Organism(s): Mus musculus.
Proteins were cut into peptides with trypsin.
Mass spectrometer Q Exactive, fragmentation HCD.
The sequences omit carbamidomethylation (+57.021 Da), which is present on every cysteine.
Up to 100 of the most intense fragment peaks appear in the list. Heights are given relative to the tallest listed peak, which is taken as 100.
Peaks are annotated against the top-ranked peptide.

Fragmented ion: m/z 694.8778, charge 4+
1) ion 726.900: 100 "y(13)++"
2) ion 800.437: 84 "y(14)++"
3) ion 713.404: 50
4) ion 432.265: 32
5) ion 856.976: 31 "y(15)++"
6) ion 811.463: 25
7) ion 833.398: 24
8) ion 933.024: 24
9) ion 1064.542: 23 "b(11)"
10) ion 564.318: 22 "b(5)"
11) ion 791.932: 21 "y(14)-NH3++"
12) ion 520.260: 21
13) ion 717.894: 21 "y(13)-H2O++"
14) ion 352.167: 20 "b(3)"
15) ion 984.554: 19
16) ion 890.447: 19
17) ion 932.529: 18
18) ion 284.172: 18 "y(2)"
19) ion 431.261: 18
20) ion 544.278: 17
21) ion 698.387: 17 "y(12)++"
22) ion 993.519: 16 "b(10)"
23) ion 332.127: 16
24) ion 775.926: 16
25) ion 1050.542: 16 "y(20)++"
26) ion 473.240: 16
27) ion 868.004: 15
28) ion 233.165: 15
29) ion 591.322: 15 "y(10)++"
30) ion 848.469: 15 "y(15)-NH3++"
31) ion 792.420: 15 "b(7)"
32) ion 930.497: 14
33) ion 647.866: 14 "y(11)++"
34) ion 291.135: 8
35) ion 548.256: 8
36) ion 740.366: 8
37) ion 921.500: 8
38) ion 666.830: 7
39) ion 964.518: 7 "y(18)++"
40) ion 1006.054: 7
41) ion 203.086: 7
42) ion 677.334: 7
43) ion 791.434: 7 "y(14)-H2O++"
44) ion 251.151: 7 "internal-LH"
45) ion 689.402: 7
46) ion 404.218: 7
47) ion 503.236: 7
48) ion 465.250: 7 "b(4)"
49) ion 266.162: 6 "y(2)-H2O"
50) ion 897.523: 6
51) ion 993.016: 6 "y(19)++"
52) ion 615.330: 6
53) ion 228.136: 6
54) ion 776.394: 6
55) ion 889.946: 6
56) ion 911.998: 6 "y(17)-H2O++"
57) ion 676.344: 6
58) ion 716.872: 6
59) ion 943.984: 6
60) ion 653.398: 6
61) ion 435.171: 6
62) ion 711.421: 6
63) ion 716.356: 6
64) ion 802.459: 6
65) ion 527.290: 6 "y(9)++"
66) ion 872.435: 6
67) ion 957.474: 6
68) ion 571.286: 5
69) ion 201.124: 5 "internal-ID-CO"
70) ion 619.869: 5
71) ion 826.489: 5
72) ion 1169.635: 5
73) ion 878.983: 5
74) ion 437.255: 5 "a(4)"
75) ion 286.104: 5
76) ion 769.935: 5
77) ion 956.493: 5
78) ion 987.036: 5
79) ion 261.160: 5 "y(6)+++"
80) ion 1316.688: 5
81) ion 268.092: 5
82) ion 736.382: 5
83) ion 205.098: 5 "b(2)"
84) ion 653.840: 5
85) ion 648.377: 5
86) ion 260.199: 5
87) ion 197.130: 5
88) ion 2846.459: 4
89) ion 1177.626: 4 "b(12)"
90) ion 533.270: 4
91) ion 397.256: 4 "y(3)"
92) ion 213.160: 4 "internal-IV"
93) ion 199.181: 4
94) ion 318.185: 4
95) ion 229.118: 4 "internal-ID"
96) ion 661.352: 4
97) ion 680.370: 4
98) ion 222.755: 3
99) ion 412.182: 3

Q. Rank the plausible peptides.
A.
  FGFIVIDGSGALFGTLQGNTREVLHK 99%

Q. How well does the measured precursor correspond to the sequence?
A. +4.1 ppm, based on a calculated m/z of 694.8750.

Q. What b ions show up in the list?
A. b2, b3, b4, b5, b7, b10, b11 and b12.

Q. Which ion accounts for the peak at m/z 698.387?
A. The ion observed at m/z 698.387 is y(12)++. It represents the last 12 residues (TLQGNTREVLHK), charge 2+.